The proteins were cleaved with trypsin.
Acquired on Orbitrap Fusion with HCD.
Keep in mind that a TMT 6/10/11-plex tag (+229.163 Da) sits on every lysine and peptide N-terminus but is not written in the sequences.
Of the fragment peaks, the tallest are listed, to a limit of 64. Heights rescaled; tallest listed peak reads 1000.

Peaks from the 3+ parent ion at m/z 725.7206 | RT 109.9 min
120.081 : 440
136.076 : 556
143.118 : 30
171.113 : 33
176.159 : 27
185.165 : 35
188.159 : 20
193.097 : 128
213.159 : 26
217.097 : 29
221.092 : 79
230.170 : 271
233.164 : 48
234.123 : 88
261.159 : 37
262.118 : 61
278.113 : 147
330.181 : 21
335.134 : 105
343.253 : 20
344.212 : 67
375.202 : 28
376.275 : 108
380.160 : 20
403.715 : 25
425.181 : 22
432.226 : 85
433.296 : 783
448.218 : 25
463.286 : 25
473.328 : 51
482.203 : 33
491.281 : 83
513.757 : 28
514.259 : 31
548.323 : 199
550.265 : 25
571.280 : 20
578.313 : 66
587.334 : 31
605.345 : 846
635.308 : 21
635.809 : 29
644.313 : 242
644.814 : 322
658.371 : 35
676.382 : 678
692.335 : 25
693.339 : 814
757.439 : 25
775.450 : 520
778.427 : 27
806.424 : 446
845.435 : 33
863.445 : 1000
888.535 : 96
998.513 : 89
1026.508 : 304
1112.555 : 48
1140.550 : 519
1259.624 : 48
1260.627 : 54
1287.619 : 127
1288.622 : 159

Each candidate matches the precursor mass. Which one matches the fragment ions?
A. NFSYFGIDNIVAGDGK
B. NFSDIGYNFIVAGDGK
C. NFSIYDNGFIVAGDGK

Option: B; peptide: NFSDIGYNFIVAGDGK. b and y ions matched in the spectrum: 11 for A, 16 for B and 12 for C.

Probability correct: 0.99
Labelled peaks: 120.081: immonium F, 136.076: immonium Y, 143.118: internal IG-CO, 171.113: internal IG, 185.165: internal IV-CO, 193.097: internal GY-CO, 213.159: internal IV, 221.092: internal GY, 230.170: whole tag, 233.164: internal FI-CO, 234.123: internal NF-CO, 261.159: internal FI, 262.118: internal NF, 278.113: internal YN, 330.181: y_5-NH3++, 335.134: internal GYN, 344.212: b_1, 375.202: internal NFI, 376.275: y_1, 425.181: internal YNF, 433.296: y_2, 448.218: internal IGYN, 463.286: a_2, 482.203: internal GYNF, 491.281: b_2, 548.323: y_3, 578.313: b_3, 587.334: y_4-H2O, 605.345: y_4, 658.371: y_5-H2O, 676.382: y_5, 693.339: b_4, 757.439: y_6-H2O, 775.450: y_6, 778.427: a_5, 806.424: b_5, 845.435: b_6-H2O, 863.445: b_6, 888.535: y_7, 998.513: a_7, 1026.508: b_7, 1112.555: a_8, 1140.550: b_8, 1259.624: a_9, 1260.627: a_9 isotope, 1287.619: b_9, 1288.622: b_9 isotope